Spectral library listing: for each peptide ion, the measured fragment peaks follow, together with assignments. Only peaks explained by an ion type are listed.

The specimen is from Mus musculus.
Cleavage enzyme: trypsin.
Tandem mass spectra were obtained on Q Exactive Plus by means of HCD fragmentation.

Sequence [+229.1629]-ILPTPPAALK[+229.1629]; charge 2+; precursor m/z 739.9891
230.170; 100% = cleaved tag
315.259; 32% = a1
337.186; 6% = internal-PPAA
343.254; 67% = b1
364.746; 2% = y5(2+)
376.275; 20% = y1
413.273; 14% = y6(2+)
428.343; 7% = a2
450.271; 3% = internal-PPAAL
456.338; 47% = b2
489.359; 9% = y2
560.396; 9% = y3
626.444; 3% = a4
631.432; 5% = y4
654.438; 10% = b4
728.486; 13% = y5
825.538; 43% = y6
926.586; 3% = y7
1023.638; 20% = y8
1136.723; 5% = y9
Probability: 99%

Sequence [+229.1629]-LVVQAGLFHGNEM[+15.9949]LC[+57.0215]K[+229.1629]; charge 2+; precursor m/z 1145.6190
110.071; 10% = Imm-H
120.081; 2% = Imm-F
195.087; 2% = internal-HG
230.169; 100% = cleaved tag
242.149; 2% = internal-AGL
285.134; 3% = internal-FH
315.258; 32% = a1
343.253; 82% = b1
376.274; 22% = y1
414.326; 16% = a2
442.321; 84% = b2
513.394; 7% = a3
536.305; 20% = y2
541.389; 46% = b3
641.452; 7% = a4
649.388; 8% = y3
669.447; 38% = b4
712.489; 3% = a5
732.425; 11% = y4-CH4SO
740.484; 20% = b5
796.422; 2% = y4
797.505; 25% = b6
861.464; 5% = y5-CH4SO
882.593; 7% = a7
883.597; 7% = a7 iso1
910.588; 23% = b7
925.463; 3% = y5
975.507; 6% = y6-CH4SO
1029.659; 4% = a8
1032.530; 26% = y7-CH4SO
1057.656; 11% = b8
1058.658; 13% = b8 iso1
1096.524; 3% = y7
1113.624; 11% = precursor-CH4SO(2+)
1137.118; 3% = precursor-NH3(2+)
1166.720; 3% = a9
1169.589; 13% = y8-CH4SO
1170.590; 14% = y8-CH4SO iso1
1194.717; 5% = b9
1195.722; 7% = b9 iso1
1233.587; 3% = y8
1234.592; 3% = y8 iso1
1316.656; 7% = y9-CH4SO
1317.661; 9% = y9-CH4SO iso1
1365.779; 2% = b11
1366.778; 2% = b11 iso1
1486.763; 5% = y11-CH4SO
1487.764; 9% = y11-CH4SO iso1
1557.793; 5% = y12-CH4SO
1558.797; 6% = y12-CH4SO iso1
1784.917; 3% = y14-CH4SO
Probability: 99%

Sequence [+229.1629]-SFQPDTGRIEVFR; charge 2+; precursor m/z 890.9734
112.087; 14% = Imm-R-NH3
120.081; 20% = Imm-F
157.108; 6% = y1-H2O
158.092; 14% = y1-NH3
175.118; 100% = y1
230.169; 97% = cleaved tag
289.206; 25% = a1
305.160; 9% = y2-NH3
317.201; 71% = b1
322.186; 11% = y2
421.254; 36% = y3
436.275; 22% = a2
446.259; 7% = b2-H2O
464.269; 46% = b2
489.278; 21% = y8(2+)
489.780; 22% = y8(2+) iso1
550.298; 7% = y4
564.333; 31% = a3
592.327; 78% = b3
595.320; 8% = y10(2+)
595.818; 8% = y10(2+) iso1
663.381; 9% = y5
680.855; 7% = b10(2+)
804.406; 80% = b5
882.472; 55% = precursor-NH3(2+)
960.525; 20% = y8-NH3
961.527; 24% = y8-NH3 iso1
977.548; 27% = y8
1101.549; 5% = b8-NH3
1172.607; 11% = y10-NH3
1189.621; 5% = y10
Probability: 99%

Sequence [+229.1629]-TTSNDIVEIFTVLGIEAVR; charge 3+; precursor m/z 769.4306
102.055; 5% = Imm-E
120.081; 24% = Imm-F
143.117; 8% = internal-LG-CO
158.092; 8% = y1-NH3
171.112; 11% = internal-LG
173.128; 5% = internal-TV-CO
175.118; 31% = y1
185.164; 4% = internal-IV-CO
201.087; 3% = internal-EA
201.123; 8% = internal-TV
213.159; 3% = internal-IV
215.138; 9% = internal-EI-CO
229.118; 25% = internal-DI
230.169; 23% = cleaved tag
231.112; 14% = internal-FT-H2O
233.164; 4% = internal-IF-CO
243.133; 5% = internal-EI
249.122; 6% = internal-FT
257.160; 7% = y2-NH3
261.159; 3% = internal-IF
274.186; 7% = y2
300.154; 6% = internal-GIE
314.170; 3% = internal-IEA
328.197; 3% = y3-NH3
331.217; 2% = b1
342.201; 4% = internal-IVE
345.223; 20% = y3
371.191; 9% = internal-GIEA
432.264; 5% = b2
457.238; 3% = y4-NH3
474.265; 12% = y4
519.297; 5% = b3
587.349; 13% = y5
627.344; 3% = y6-NH3
633.338; 8% = b4
644.370; 84% = y6
748.364; 100% = b5
757.453; 47% = y7
856.521; 18% = y8
861.448; 72% = b6
957.568; 24% = y9
960.516; 29% = b7
1061.560; 3% = a8
1086.630; 3% = y10-H2O
1089.558; 66% = b8
1104.637; 24% = y10
1202.642; 8% = b9
1217.723; 4% = y11
1346.766; 5% = y12
1433.743; 2% = b11-NH3
Probability: 99%